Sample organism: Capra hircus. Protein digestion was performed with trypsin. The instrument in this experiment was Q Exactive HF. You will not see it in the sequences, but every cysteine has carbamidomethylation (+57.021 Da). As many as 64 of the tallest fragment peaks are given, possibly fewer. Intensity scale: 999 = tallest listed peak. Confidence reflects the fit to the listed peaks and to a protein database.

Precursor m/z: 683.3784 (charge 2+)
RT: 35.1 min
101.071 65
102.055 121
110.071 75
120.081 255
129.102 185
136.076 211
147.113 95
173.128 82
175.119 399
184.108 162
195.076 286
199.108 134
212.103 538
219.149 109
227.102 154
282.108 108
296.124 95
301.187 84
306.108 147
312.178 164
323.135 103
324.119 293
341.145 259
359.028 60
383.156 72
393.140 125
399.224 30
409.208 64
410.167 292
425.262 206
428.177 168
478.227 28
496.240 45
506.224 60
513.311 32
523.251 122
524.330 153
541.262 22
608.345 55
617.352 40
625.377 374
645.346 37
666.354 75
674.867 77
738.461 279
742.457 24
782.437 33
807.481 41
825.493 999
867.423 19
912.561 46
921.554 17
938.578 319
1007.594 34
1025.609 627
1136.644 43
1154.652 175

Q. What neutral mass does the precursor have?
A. The m/z less the proton mass (1.00728), all multiplied by 2, is 1364.742 Da.

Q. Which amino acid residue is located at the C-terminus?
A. Arginine, symbol R.

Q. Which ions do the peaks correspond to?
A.
- 825.493: y7
- 1025.609: y9
- 212.103: b2
- 175.119: y1
- 625.377: y5
- 938.578: y8
- 324.119: b3-17
- 410.167: b4-18
- 195.076: b2-17
- 738.461: y6
- 341.145: b3
- 425.262: y3
- 1154.652: y10
- 428.177: b4
- 312.178: y2
- 184.108: a2
- 227.102: PE internal
- 524.330: y4
- 199.108: PE-28 internal
- 523.251: b5-18
- 102.055: imm E
- 323.135: b3-18
- 674.867: prec-17(2+)
- 110.071: imm H
- 608.345: y5-17
- 1136.644: y10-18
- 807.481: y7-18
- 617.352: y11-18(2+)
- 1007.594: y9-18
- 513.311: y9(2+)
- 541.262: b5
- 921.554: y8-17

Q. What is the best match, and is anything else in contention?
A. NPESISLTVLHR
Certainty: 0.99

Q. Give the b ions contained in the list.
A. b2, b3, b4 and b5.

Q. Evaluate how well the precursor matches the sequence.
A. m/z calculated: 683.3779. Resulting error: +0.8 ppm.

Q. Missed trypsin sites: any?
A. Missed cleavages: none.